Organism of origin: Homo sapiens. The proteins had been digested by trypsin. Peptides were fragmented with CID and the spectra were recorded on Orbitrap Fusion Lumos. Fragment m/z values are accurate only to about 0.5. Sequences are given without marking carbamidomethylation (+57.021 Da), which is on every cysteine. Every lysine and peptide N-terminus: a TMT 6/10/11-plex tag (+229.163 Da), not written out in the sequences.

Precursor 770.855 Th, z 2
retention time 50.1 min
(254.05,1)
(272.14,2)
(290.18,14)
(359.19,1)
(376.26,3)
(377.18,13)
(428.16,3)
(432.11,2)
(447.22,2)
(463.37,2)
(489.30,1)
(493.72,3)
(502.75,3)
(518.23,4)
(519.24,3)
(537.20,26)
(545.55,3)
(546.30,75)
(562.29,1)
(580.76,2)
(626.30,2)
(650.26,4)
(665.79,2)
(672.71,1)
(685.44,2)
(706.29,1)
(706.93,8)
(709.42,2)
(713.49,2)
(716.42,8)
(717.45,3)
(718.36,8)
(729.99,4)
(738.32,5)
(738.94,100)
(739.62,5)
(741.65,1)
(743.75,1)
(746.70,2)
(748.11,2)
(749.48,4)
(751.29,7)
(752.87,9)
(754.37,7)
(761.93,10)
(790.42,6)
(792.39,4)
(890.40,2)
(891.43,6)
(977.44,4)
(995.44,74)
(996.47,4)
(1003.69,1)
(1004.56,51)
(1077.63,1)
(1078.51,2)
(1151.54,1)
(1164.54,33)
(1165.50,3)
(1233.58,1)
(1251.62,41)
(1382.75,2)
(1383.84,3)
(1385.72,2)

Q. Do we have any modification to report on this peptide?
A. Yes, this peptide carries oxidation on M5.

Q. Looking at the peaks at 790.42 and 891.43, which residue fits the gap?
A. Subtraction gives 101.01, which matches the residue mass of threonine (T) (101.05).

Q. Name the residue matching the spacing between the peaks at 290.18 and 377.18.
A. That is a gap of 87.00, so it matches serine (S) (residue mass 87.03).

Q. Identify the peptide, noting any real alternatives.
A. CGVPM[Oxidation]TLCSPSS, 0.99

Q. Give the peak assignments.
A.
  290.18 y3
  377.18 y4
  447.22 b2
  518.23 a3
  537.20 y5
  546.30 b3
  650.26 y6
  751.29 y7
  761.93 p-18(2+)
  790.42 b5
  891.43 b6
  977.44 y9-18
  995.44 y9
  996.47 y9 13C
  1004.56 b7
  1164.54 b8
  1165.50 b8 13C
  1233.58 b9-18
  1251.62 b9

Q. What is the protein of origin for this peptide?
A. Tripartite motif-containing protein 5 (TRIM5, Q9C035), residues 482 to 493.

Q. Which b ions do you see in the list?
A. b2, b3, b5, b6, b7, b8 and b9.

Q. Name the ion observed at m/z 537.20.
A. m/z 537.20 is due to y5, that is, the last 5 residues (CSPSS), charge 1+.

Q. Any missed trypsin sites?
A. Count: 0.